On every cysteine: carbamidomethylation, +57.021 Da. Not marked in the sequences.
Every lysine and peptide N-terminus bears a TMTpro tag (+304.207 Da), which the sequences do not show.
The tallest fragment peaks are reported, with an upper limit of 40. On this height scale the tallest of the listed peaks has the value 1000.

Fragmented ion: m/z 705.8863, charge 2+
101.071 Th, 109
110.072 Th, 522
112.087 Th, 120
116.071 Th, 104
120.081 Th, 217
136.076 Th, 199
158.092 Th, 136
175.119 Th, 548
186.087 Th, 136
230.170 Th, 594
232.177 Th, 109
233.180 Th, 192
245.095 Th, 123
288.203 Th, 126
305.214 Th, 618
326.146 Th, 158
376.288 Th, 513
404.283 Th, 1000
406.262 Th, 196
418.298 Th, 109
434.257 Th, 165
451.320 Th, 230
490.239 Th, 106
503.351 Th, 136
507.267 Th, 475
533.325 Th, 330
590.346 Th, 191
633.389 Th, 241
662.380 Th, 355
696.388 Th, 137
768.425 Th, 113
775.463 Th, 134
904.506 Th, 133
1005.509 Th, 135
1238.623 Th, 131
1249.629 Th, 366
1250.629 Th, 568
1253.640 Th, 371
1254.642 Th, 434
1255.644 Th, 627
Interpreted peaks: 175.119 [y1] | 507.267 [y4] | 1005.509 [y10] | 406.262 [b1] | 662.380 [b5] | 775.463 [b6] | 904.506 [b7] | 158.092 [y1-NH3] | 490.239 [y4-NH3] | 186.087 [internal-AGG] | 101.071 [Imm-Q] | 112.087 [Imm-R-NH3] | 120.081 [Imm-F] | 305.214 [whole tag]
Peptide: TAGGAIEFGQR
Estimated probability: 99%
Formula: C55[13C]7H100N16[15N]2O19
Calculated monoisotopic mass: 1409.7588 Da
Matched intensity: 31%
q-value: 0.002
From protein: WW domain-binding protein 2 (WBP2, Q969T9)
Species: Homo sapiens
Measured neutral mass: 1409.758 Da
Specificity: one end was not made by the enzyme
Residues whose order the peaks leave open: A2-A5, F8-Q10

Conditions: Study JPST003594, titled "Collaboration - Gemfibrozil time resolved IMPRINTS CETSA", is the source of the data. The sample comes from Homo sapiens. Conditions of this sample: strain: PC3; fraction: 7. Proteins were digested with trypsin. Precursors were fragmented using HCD; instrument: Q Exactive.